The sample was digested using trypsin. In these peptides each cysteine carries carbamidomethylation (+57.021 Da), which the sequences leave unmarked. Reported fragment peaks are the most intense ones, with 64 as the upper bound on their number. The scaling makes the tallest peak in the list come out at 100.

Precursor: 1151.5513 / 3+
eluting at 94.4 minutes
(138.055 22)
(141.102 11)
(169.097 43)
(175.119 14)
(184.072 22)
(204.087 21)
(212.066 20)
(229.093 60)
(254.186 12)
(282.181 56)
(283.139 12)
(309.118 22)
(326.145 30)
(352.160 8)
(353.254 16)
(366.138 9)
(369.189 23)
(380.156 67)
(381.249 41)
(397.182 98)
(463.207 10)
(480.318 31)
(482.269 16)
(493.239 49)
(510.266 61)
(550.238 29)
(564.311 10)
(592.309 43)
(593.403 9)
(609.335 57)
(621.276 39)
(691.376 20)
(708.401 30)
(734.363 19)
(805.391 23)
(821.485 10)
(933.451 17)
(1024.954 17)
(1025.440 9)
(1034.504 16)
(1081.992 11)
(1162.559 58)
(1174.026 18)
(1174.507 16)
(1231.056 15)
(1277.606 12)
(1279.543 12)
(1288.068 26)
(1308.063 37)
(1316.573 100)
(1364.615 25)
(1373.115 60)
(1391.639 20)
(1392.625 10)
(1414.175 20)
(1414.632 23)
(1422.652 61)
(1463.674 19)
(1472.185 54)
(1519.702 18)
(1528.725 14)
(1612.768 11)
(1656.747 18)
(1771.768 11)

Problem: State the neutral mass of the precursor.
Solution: The neutral mass is 3451.632 Da, from (m/z − 1.00728) × 3.

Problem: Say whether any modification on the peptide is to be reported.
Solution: Negative.

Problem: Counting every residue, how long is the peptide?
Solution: The peptide is 32 residues long.

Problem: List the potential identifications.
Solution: NNPAIVVIGNNGQINYDHQNDGATQALASCQR
Assignment confidence: almost certain, 99%

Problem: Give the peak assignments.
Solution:
- 1316.573: y24^2
- 397.182: b4
- 380.156: b4-NH3
- 510.266: b5
- 1422.652: y26^2
- 229.093: b2
- 1373.115: y25^2
- 1162.559: y11
- 609.335: b6
- 282.181: PAI internal
- 1472.185: y27^2
- 493.239: b5-NH3
- 169.097: PA internal
- 592.309: b6-NH3
- 381.249: PAIV internal
- 621.276: y5
- 1308.063: y24-NH3^2
- 480.318: PAIVV internal
- 708.401: b7
- 326.145: b3
- 550.238: y4
- 1288.068: y23^2
- 1364.615: y25-NH3^2
- 369.189: a4
- 805.391: y7
- 309.118: b3-NH3
- 212.066: b2-NH3
- 1391.639: y13
- 691.376: b7-NH3
- 1463.674: y27-NH3^2
- 734.363: y6
- 1519.702: y14
- 1656.747: y15
- 1174.026: y21^2
- 1024.954: y18^2
- 933.451: y8
- 1034.504: y9
- 482.269: a5
- 1231.056: y22^2
- 175.119: y1
- 1528.725: y28^2
- 1279.543: y23-NH3^2
- 283.139: NPA internal
- 141.102: PA-CO internal
- 1771.768: y16
- 1612.768: y30^2
- 463.207: y3
- 821.485: b8
- 593.403: PAIVVI internal

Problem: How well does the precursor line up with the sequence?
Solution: theoretical_mz=1151.5502; error=+1.0 ppm.

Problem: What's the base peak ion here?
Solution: The ion at m/z 1316.573 is y24^2, corresponding to the last 24 residues (GNNGQINYDHQNDGATQALASCQR), charge 2+.